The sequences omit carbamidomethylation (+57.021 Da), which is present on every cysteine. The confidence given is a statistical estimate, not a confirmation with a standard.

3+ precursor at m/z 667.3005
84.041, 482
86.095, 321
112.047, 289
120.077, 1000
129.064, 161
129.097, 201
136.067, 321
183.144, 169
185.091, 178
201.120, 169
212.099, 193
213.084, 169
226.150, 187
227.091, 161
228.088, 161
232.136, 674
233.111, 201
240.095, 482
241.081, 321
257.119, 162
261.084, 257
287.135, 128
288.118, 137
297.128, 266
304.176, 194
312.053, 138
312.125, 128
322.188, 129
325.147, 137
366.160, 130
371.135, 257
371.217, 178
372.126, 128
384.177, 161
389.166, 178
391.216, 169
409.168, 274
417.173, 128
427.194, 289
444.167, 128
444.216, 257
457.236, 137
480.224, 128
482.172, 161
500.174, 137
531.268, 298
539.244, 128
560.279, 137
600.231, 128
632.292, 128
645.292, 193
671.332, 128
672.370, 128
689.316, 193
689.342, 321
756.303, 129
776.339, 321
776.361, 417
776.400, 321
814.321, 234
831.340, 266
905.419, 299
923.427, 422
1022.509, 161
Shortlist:
  QQMEEQGFVFSGTSPDGR (highly likely, 90%)
PTMs: none
Formula: C84H126N24O31S
Cleavages seen: 7 of 17
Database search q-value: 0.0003
Protein match: CTP synthase (pyrG, P13242)
Organism: Bacillus subtilis
Interpreted peaks: 444.216: y4+ | 632.292: y6+ | 689.316: y7+ | 776.361: y8+ | 923.427: y9+ | 1022.509: y10+ | 831.340: b7+ | 427.194: y4-NH3+ | 905.419: y9-H2O+ | 240.095: b2-NH3+ | 371.135: b3-NH3+ | 500.174: b4-NH3+ | 756.303: b6-H2O+ | 814.321: b7-NH3+

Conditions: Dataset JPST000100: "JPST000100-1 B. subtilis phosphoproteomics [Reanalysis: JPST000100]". Taxon: Bacillus subtilis. Experimental condition: extract: phosphopeptide enrichment. The proteins were cleaved with trypsin. Spectra were acquired on TripleTOF 5600.